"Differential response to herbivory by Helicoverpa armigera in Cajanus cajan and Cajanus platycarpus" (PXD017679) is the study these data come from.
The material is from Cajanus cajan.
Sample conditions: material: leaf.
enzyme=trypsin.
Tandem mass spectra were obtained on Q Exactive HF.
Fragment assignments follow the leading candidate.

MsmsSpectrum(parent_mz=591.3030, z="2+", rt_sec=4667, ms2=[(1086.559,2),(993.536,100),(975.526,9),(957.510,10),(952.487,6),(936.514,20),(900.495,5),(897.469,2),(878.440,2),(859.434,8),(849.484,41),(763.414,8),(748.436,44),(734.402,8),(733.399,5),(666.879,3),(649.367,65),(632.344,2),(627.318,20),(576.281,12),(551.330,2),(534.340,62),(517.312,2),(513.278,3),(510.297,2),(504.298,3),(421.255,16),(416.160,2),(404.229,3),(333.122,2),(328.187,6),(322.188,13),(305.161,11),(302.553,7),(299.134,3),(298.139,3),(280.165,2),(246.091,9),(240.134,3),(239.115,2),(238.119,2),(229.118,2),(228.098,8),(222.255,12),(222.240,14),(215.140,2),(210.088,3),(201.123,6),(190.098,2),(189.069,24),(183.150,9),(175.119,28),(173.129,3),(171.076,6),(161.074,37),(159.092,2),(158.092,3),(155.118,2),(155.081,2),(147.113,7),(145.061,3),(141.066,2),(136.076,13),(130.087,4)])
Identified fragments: 993.536 (y9), 649.367 (y5), 534.340 (y4), 748.436 (y6), 849.484 (y7), 161.074 (a2), 175.119 (y1), 189.069 (b2), 936.514 (y8), 421.255 (y3), 322.188 (y2), 305.161 (y2-NH3), 975.526 (y9-H2O), 246.091 (b3), 201.123 (internal-TV), 328.187 (internal-VDL), 173.129 (internal-TV-CO), 158.092 (y1-NH3), 145.061 (internal-GS), 404.229 (y3-NH3), 229.118 (internal-DL), 333.122 (b4), 416.160 (b5-H2O), 517.312 (y4-NH3), 632.344 (y5-NH3)
Leading candidate: GMGSTVDLVFR - 0.99
Modified residues: none
Formula: C51H84N14O16S
Intensity explained: 71%
Cleavages seen: 9 of 10
Source protein: Glutathione reductase (KK1_027338, A0A151S7T2)
Neutral mass: 1180.591 Da
Order taken from the database: G1-M2